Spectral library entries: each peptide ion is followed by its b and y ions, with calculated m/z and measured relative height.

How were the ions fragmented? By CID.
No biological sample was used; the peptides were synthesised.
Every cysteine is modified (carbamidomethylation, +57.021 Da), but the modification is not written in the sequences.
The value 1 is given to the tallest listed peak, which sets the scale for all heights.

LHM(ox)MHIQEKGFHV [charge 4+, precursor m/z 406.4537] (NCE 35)
* mz 118.086 intensity 0.01 (y1)
* mz 128.076 intensity 0.01 (y2++)
* mz 199.596 intensity 0.01 (b3++)
* mz 201.610 intensity 0.01 (y3++)
* mz 230.121 intensity 0.03 (y4++)
* mz 239.462 intensity 0.01 (y6+++)
* mz 251.150 intensity 0.19 (b2)
* mz 255.145 intensity 0.03 (y2)
* mz 260.461 intensity 0.01 (b6+++)
* mz 265.117 intensity 0.01 (b4++)
* mz 282.149 intensity 0.01 (y7+++)
* mz 294.169 intensity 0.02 (y5++)
* mz 303.147 intensity 0.01 (b7+++)
* mz 319.843 intensity 0.08 (y8+++)
* mz 333.646 intensity 0.08 (b5++)
* mz 346.162 intensity 0.01 (b8+++)
* mz 358.690 intensity 0.02 (y6++)
* mz 365.530 intensity 0.07 (y9+++)
* mz 388.860 intensity 0.04 (b9+++)
* mz 390.188 intensity 0.02 (b6++)
* mz 398.186 intensity 0.25 (b3)
* mz 407.867 intensity 0.01 (b10+++)
* mz 409.210 intensity 0.01 (y10+++)
* mz 422.719 intensity 0.03 (y7++)
* mz 454.217 intensity 0.03 (b7++)
* mz 456.890 intensity 0.01 (b11+++)
* mz 458.222 intensity 0.48 (y11+++)
* mz 459.235 intensity 0.14 (y4)
* mz 479.261 intensity 0.14 (y8++)
* mz 502.576 intensity 0.89 (b12+++)
* mz 503.908 intensity 1.00 (y12+++)
* mz 518.739 intensity 0.11 (b8++)
* mz 529.226 intensity 0.02 (b4)
* mz 547.791 intensity 0.08 (y9++)
* mz 582.786 intensity 0.02 (b9++)
* mz 587.330 intensity 0.01 (y5)
* mz 611.297 intensity 0.01 (b10++)
* mz 613.311 intensity 0.01 (y10++)
* mz 666.285 intensity 0.04 (b5)
* mz 686.829 intensity 0.01 (y11++)
* mz 716.373 intensity 0.01 (y6)
* mz 755.358 intensity 0.01 (y12++)
* mz 779.369 intensity 0.01 (b6)
* mz 844.431 intensity 0.01 (y7)
* mz 907.428 intensity 0.01 (b7)
* mz 957.515 intensity 0.01 (y8)
* mz 1036.470 intensity 0.01 (b8)

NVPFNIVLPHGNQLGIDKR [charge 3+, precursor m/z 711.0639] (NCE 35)
* mz 214.119 intensity 0.01 (b2)
* mz 266.166 intensity 0.01 (y4++)
* mz 303.214 intensity 0.02 (y2)
* mz 311.171 intensity 0.01 (b3)
* mz 351.219 intensity 0.01 (y6++)
* mz 415.248 intensity 0.01 (y7++)
* mz 418.241 intensity 0.01 (y3)
* mz 458.240 intensity 0.01 (b4)
* mz 472.270 intensity 0.01 (y8++)
* mz 500.780 intensity 0.01 (y9++)
* mz 531.325 intensity 0.01 (y4)
* mz 566.319 intensity 0.01 (b10++)
* mz 569.310 intensity 0.01 (y10++)
* mz 572.283 intensity 0.01 (b5)
* mz 588.346 intensity 0.01 (y5)
* mz 617.836 intensity 0.03 (y11++)
* mz 674.378 intensity 0.03 (y12++)
* mz 685.367 intensity 0.02 (b6)
* mz 701.430 intensity 0.01 (y6)
* mz 723.912 intensity 0.06 (y13++)
* mz 772.423 intensity 0.01 (b14++)
* mz 780.454 intensity 0.02 (y14++)
* mz 784.435 intensity 0.01 (b7)
* mz 829.489 intensity 0.01 (y7)
* mz 837.476 intensity 0.04 (y15++)
* mz 857.475 intensity 0.01 (b16++)
* mz 897.519 intensity 0.01 (b8)
* mz 911.010 intensity 0.01 (y16++)
* mz 914.989 intensity 0.01 (b17++)
* mz 943.532 intensity 0.01 (y8)
* mz 959.536 intensity 1.00 (y17++)
* mz 994.572 intensity 0.01 (b9)
* mz 1000.553 intensity 0.01 (y9)
* mz 1009.071 intensity 0.01 (y18++)
* mz 1131.631 intensity 0.01 (b10)
* mz 1137.612 intensity 0.01 (y10)
* mz 1188.652 intensity 0.01 (b11)
* mz 1234.665 intensity 0.01 (y11)
* mz 1302.695 intensity 0.01 (b12)

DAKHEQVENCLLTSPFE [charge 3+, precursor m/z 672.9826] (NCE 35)
* mz 187.071 intensity 0.01 (b2)
* mz 291.138 intensity 0.01 (b5++)
* mz 295.129 intensity 0.07 (y2)
* mz 315.166 intensity 0.01 (b3)
* mz 355.167 intensity 0.01 (b6++)
* mz 392.182 intensity 0.47 (y3)
* mz 404.701 intensity 0.01 (b7++)
* mz 452.225 intensity 0.01 (b4)
* mz 469.222 intensity 0.02 (b8++)
* mz 479.214 intensity 0.22 (y4)
* mz 526.244 intensity 0.03 (b9++)
* mz 580.261 intensity 0.15 (y5)
* mz 581.268 intensity 0.05 (b5)
* mz 606.259 intensity 0.02 (b10++)
* mz 662.801 intensity 0.10 (b11++)
* mz 693.345 intensity 0.08 (y6)
* mz 709.326 intensity 0.01 (b6)
* mz 719.343 intensity 0.36 (b12++)
* mz 769.867 intensity 0.38 (b13++)
* mz 806.429 intensity 0.02 (y7)
* mz 808.395 intensity 0.01 (b7)
* mz 813.383 intensity 1.00 (b14++)
* mz 861.909 intensity 0.18 (b15++)
* mz 915.938 intensity 0.01 (y15++)
* mz 935.444 intensity 0.92 (b16++)
* mz 951.457 intensity 0.01 (y16++)
* mz 966.460 intensity 0.01 (y8)
* mz 1051.480 intensity 0.01 (b9)
* mz 1080.503 intensity 0.01 (y9)
* mz 1209.546 intensity 0.01 (y10)
* mz 1211.511 intensity 0.01 (b10)
* mz 1308.614 intensity 0.01 (y11)
* mz 1324.595 intensity 0.01 (b11)
* mz 1437.679 intensity 0.01 (b12)
* mz 1538.727 intensity 0.01 (b13)

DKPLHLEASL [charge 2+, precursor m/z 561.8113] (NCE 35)
* mz 219.134 intensity 0.09 (y2)
* mz 244.129 intensity 0.05 (b2)
* mz 290.171 intensity 0.03 (y3)
* mz 296.166 intensity 0.01 (b5++)
* mz 335.182 intensity 0.01 (y6++)
* mz 341.182 intensity 0.01 (b3)
* mz 417.229 intensity 0.05 (b7++)
* mz 419.214 intensity 0.04 (y4)
* mz 440.250 intensity 0.06 (y8++)
* mz 452.748 intensity 0.15 (b8++)
* mz 454.266 intensity 0.13 (b4)
* mz 496.264 intensity 1.00 (b9++)
* mz 504.298 intensity 0.62 (y9++)
* mz 532.298 intensity 0.12 (y5)
* mz 591.325 intensity 0.10 (b5)
* mz 669.357 intensity 0.13 (y6)
* mz 704.409 intensity 0.12 (b6)
* mz 782.441 intensity 0.03 (y7)
* mz 833.452 intensity 0.11 (b7)
* mz 879.493 intensity 0.40 (y8)
* mz 904.489 intensity 0.11 (b8)
* mz 991.521 intensity 0.10 (b9)
* mz 1007.588 intensity 0.01 (y9)

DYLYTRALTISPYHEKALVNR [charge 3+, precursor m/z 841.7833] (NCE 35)
* mz 251.161 intensity 0.07 (y4++)
* mz 279.098 intensity 0.07 (b2)
* mz 289.162 intensity 0.08 (y2)
* mz 388.230 intensity 0.11 (y3)
* mz 392.182 intensity 0.07 (b3)
* mz 415.248 intensity 0.02 (y7++)
* mz 442.219 intensity 0.02 (b7++)
* mz 483.778 intensity 0.28 (y8++)
* mz 501.314 intensity 0.18 (y4)
* mz 549.285 intensity 0.10 (b9++)
* mz 555.245 intensity 0.11 (b4)
* mz 565.309 intensity 0.15 (y9++)
* mz 572.352 intensity 0.51 (y5)
* mz 613.836 intensity 0.66 (y10++)
* mz 649.343 intensity 0.10 (b11++)
* mz 656.293 intensity 0.15 (b5)
* mz 657.352 intensity 0.49 (y11++)
* mz 700.446 intensity 0.85 (y6)
* mz 713.894 intensity 0.16 (y12++)
* mz 764.418 intensity 0.32 (y13++)
* mz 779.401 intensity 0.17 (b13++)
* mz 812.394 intensity 0.46 (b6)
* mz 820.960 intensity 0.98 (y14++)
* mz 829.489 intensity 1.00 (y7)
* mz 847.930 intensity 0.09 (b14++)
* mz 856.478 intensity 0.09 (y15++)
* mz 883.431 intensity 0.10 (b7)
* mz 912.452 intensity 0.53 (b15++)
* mz 934.529 intensity 0.09 (y16++)
* mz 966.548 intensity 0.47 (y8)
* mz 976.499 intensity 0.38 (b16++)
* mz 985.053 intensity 0.12 (y17++)
* mz 996.515 intensity 0.28 (b8)
* mz 1012.018 intensity 0.27 (b17++)
* mz 1066.584 intensity 0.28 (y18++)
* mz 1068.560 intensity 0.37 (b18++)
* mz 1097.563 intensity 0.27 (b9)
* mz 1118.094 intensity 0.14 (b19++)
* mz 1123.126 intensity 0.17 (y19++)
* mz 1129.611 intensity 0.19 (y9)
* mz 1175.115 intensity 0.19 (b20++)
* mz 1204.658 intensity 0.02 (y20++)
* mz 1210.647 intensity 0.45 (b10)
* mz 1226.664 intensity 0.36 (y10)
* mz 1297.679 intensity 0.44 (b11)
* mz 1313.696 intensity 0.18 (y11)
* mz 1394.731 intensity 0.05 (b12)
* mz 1426.780 intensity 0.03 (y12)
* mz 1527.828 intensity 0.01 (y13)
* mz 1557.795 intensity 0.25 (b13)
* mz 1694.854 intensity 0.01 (b14)
* mz 1823.896 intensity 0.01 (b15)

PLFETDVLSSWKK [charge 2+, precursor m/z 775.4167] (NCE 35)
* mz 275.208 intensity 0.04 (y2)
* mz 358.213 intensity 0.12 (b3)
* mz 424.255 intensity 0.01 (y7++)
* mz 461.287 intensity 0.08 (y3)
* mz 487.255 intensity 0.21 (b4)
* mz 532.293 intensity 0.07 (y9++)
* mz 548.319 intensity 0.19 (y4)
* mz 588.303 intensity 0.10 (b5)
* mz 596.814 intensity 0.03 (y10++)
* mz 635.351 intensity 0.41 (y5)
* mz 670.348 intensity 1.00 (y11++)
* mz 702.364 intensity 0.05 (b12++)
* mz 703.330 intensity 0.34 (b6)
* mz 726.890 intensity 0.16 (y12++)
* mz 748.435 intensity 0.46 (y6)
* mz 802.398 intensity 0.13 (b7)
* mz 847.504 intensity 0.38 (y7)
* mz 915.482 intensity 0.14 (b8)
* mz 962.531 intensity 0.29 (y8)
* mz 1002.514 intensity 0.08 (b9)
* mz 1063.578 intensity 0.52 (y9)
* mz 1089.546 intensity 0.03 (b10)
* mz 1192.621 intensity 0.34 (y10)
* mz 1275.626 intensity 0.03 (b11)
* mz 1339.689 intensity 0.51 (y11)
* mz 1403.721 intensity 0.06 (b12)
* mz 1452.773 intensity 0.03 (y12)

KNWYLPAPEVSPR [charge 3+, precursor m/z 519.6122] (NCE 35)
* mz 175.119 intensity 0.01 (y1)
* mz 215.116 intensity 0.01 (b3++)
* mz 243.145 intensity 0.01 (b2)
* mz 272.172 intensity 0.01 (y2)
* mz 294.161 intensity 0.01 (y5++)
* mz 296.648 intensity 0.01 (b4++)
* mz 342.687 intensity 1.00 (y6++)
* mz 353.190 intensity 0.02 (b5++)
* mz 359.204 intensity 0.05 (y3)
* mz 378.206 intensity 0.01 (y7++)
* mz 401.716 intensity 0.10 (b6++)
* mz 426.732 intensity 0.20 (y8++)
* mz 429.224 intensity 0.01 (b3)
* mz 437.235 intensity 0.23 (b7++)
* mz 458.272 intensity 0.07 (y4)
* mz 483.274 intensity 0.03 (y9++)
* mz 485.761 intensity 0.02 (b8++)
* mz 550.282 intensity 0.03 (b9++)
* mz 564.806 intensity 0.01 (y10++)
* mz 587.315 intensity 0.04 (y5)
* mz 592.288 intensity 0.05 (b4)
* mz 599.816 intensity 0.05 (b10++)
* mz 643.332 intensity 0.01 (b11++)
* mz 657.846 intensity 0.01 (y11++)
* mz 684.367 intensity 0.25 (y6)
* mz 705.372 intensity 0.18 (b5)
* mz 755.405 intensity 0.02 (y7)
* mz 802.425 intensity 0.01 (b6)
* mz 852.457 intensity 0.04 (y8)
* mz 873.462 intensity 0.32 (b7)
* mz 965.541 intensity 0.01 (y9)
* mz 970.515 intensity 0.01 (b8)
* mz 1099.557 intensity 0.01 (b9)

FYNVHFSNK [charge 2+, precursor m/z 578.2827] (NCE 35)
* mz 248.132 intensity 0.01 (y4++)
* mz 261.156 intensity 0.05 (y2)
* mz 311.139 intensity 0.19 (b2)
* mz 316.661 intensity 0.03 (y5++)
* mz 331.158 intensity 0.01 (b5++)
* mz 348.188 intensity 0.18 (y3)
* mz 366.195 intensity 0.01 (y6++)
* mz 404.692 intensity 0.01 (b6++)
* mz 423.217 intensity 0.30 (y7++)
* mz 425.182 intensity 0.28 (b3)
* mz 448.208 intensity 0.01 (b7++)
* mz 495.256 intensity 0.47 (y4)
* mz 504.749 intensity 0.32 (y8++)
* mz 505.230 intensity 0.32 (b8++)
* mz 524.250 intensity 0.11 (b4)
* mz 632.315 intensity 0.83 (y5)
* mz 661.309 intensity 0.28 (b5)
* mz 731.383 intensity 0.36 (y6)
* mz 808.378 intensity 0.23 (b6)
* mz 845.426 intensity 1.00 (y7)
* mz 895.410 intensity 0.08 (b7)
* mz 1008.490 intensity 0.06 (y8)
* mz 1009.453 intensity 0.12 (b8)

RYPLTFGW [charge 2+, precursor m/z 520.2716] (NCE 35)
* mz 205.097 intensity 0.45 (y1)
* mz 262.119 intensity 0.65 (y2)
* mz 316.182 intensity 0.01 (b5++)
* mz 320.172 intensity 0.26 (b2)
* mz 409.187 intensity 0.56 (y3)
* mz 417.224 intensity 0.05 (b3)
* mz 418.227 intensity 0.18 (b7++)
* mz 510.235 intensity 0.31 (y4)
* mz 530.309 intensity 0.30 (b4)
* mz 623.319 intensity 0.01 (y5)
* mz 631.356 intensity 0.61 (b5)
* mz 720.372 intensity 0.28 (y6)
* mz 778.425 intensity 0.92 (b6)
* mz 835.446 intensity 1.00 (b7)
* mz 883.435 intensity 0.01 (y7)

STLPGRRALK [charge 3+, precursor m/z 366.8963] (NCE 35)
* mz 147.113 intensity 0.01 (y1)
* mz 189.087 intensity 0.07 (b2)
* mz 244.171 intensity 0.01 (y4++)
* mz 260.197 intensity 0.01 (y2)
* mz 302.171 intensity 0.01 (b3)
* mz 322.222 intensity 0.01 (y5++)
* mz 331.234 intensity 0.01 (y3)
* mz 384.727 intensity 0.01 (b7++)
* mz 399.224 intensity 0.53 (b4)
* mz 399.259 intensity 0.53 (y7++)
* mz 455.801 intensity 1.00 (y8++)
* mz 456.245 intensity 1.00 (b5)
* mz 476.788 intensity 0.10 (b9++)
* mz 487.335 intensity 0.01 (y4)
* mz 506.325 intensity 0.12 (y9++)
* mz 612.346 intensity 0.01 (b6)
* mz 643.436 intensity 0.01 (y5)
* mz 700.458 intensity 0.01 (y6)
* mz 797.510 intensity 0.01 (y7)
* mz 839.485 intensity 0.01 (b8)

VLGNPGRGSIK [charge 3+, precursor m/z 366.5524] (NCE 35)
* mz 130.602 intensity 0.01 (y2++)
* mz 147.113 intensity 0.01 (y1)
* mz 213.160 intensity 0.10 (b2)
* mz 260.197 intensity 0.01 (y2)
* mz 270.181 intensity 0.01 (b3)
* mz 357.716 intensity 0.01 (y7++)
* mz 376.214 intensity 0.01 (b8++)
* mz 384.224 intensity 0.01 (b4)
* mz 404.250 intensity 0.01 (y4)
* mz 414.738 intensity 0.01 (y8++)
* mz 419.730 intensity 0.01 (b9++)
* mz 443.249 intensity 1.00 (y9++)
* mz 476.272 intensity 0.01 (b10++)
* mz 499.791 intensity 0.22 (y10++)
* mz 538.298 intensity 0.01 (b6)
* mz 560.352 intensity 0.01 (y5)
* mz 617.373 intensity 0.01 (y6)
* mz 714.426 intensity 0.01 (y7)
* mz 838.453 intensity 0.01 (b9)